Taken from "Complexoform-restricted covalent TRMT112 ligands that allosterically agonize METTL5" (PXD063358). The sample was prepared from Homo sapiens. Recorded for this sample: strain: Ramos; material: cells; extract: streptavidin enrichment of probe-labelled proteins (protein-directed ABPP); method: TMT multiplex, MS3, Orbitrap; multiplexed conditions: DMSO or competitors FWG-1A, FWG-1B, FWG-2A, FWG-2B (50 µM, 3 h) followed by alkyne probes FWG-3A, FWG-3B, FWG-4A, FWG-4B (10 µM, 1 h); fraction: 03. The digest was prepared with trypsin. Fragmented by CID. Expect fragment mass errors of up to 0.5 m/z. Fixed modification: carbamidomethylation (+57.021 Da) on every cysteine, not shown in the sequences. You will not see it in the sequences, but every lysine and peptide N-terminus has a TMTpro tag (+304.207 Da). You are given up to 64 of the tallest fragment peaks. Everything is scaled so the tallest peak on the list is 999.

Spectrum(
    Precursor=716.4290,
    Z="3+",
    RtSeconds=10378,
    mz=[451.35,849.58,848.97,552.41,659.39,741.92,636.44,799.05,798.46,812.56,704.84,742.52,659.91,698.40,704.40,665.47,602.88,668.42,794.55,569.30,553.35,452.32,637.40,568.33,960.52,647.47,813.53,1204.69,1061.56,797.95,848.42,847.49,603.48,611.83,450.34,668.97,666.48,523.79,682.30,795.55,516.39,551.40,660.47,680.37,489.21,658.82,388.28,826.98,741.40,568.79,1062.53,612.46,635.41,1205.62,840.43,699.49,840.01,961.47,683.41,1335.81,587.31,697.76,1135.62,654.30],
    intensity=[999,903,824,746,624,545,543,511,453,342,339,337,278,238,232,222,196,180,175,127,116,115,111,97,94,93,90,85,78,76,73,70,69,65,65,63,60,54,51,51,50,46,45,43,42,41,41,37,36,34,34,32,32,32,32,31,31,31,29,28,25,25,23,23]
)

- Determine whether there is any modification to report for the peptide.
  None.

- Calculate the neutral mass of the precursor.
  That works out to 2146.265 Da: (m/z − 1.00728) × 3.

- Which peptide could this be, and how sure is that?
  {"FAIPPSFASIFLTK": 0.99}

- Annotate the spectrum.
  451.35: y1; 523.79: b7-H2O^2; 552.41: y2; 553.35: y2 isotope; 568.33: b8^2; 602.88: b9-H2O^2; 611.83: b9^2; 636.44: b3; 637.40: b3 isotope; 647.47: y3-H2O; 659.39: y9^2; 665.47: y3; 666.48: y3 isotope; 668.42: b10^2; 741.92: b11^2; 794.55: y4-H2O; 798.46: b12^2; 812.56: y4; 813.53: y4 isotope; 848.97: b13^2 or y13^2; 1135.62: b8; 1204.69: b9-H2O; 1205.62: b9-H2O isotope; 1335.81: b10

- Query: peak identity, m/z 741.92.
  At m/z 741.92: b11^2, corresponding to the first 11 residues (FAIPPSFASIF), charge 2+.

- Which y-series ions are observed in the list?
  y1, y2, y3, y4 and y9.

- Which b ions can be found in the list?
  b3, b8, b9, b10, b11 and b12.